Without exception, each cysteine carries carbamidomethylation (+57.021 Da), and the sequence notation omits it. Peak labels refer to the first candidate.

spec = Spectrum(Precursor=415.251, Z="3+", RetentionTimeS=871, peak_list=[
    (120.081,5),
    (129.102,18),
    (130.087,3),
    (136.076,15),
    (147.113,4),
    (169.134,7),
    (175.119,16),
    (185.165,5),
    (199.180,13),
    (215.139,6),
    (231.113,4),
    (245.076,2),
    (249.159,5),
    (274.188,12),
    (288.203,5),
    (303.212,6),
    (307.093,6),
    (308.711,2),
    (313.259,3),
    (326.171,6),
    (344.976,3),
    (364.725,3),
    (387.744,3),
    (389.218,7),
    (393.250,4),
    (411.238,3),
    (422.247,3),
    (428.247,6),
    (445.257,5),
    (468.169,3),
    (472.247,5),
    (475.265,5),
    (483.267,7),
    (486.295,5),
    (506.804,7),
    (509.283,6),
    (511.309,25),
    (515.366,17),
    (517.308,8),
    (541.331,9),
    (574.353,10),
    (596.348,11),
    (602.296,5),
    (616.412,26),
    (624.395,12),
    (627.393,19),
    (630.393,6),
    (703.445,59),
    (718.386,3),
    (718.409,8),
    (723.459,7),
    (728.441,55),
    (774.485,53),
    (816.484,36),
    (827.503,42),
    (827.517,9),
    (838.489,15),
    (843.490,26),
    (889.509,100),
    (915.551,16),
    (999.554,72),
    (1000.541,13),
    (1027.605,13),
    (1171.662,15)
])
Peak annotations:
175.12	y1 +R
303.21	y2 +K
515.37	y4 +VI
616.41	y5 +T
308.71	y5^2
703.45	y6 +S
774.49	y7 +A
387.74	y7^2
889.51	y8 +D
445.26	y8^2
509.28	y9^2 +Q
999.55	y9-H2O
1000.54	y9-NH3
199.18	a2
Best candidate: ILQDASTVIKR
Posterior probability: 99%
Close rivals: none in contention
PTMs: none; Molecular formula: C54H98N16O17; Theoretical neutral mass: 1242.7296 Da; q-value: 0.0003; Protein match: Vacuolar protein sorting-associated protein 35 (CHLRE_01g029650v5, A0A2K3E6N4); Protein positions: 15-25; Organism: Chlamydomonas reinhardtii; Neutral mass: 1242.731 Da; Order not shown by the fragments: V8-I9

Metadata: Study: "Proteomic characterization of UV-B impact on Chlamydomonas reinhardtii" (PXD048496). The biological source of the sample is Chlamydomonas reinhardtii. Experimental condition: material: cells, membrane-enriched pellet; treatment: control (UV-B blocked); time: 16 h; medium: High Salt Medium. Digested with trypsin. Tandem mass spectra were obtained on Q Exactive HF.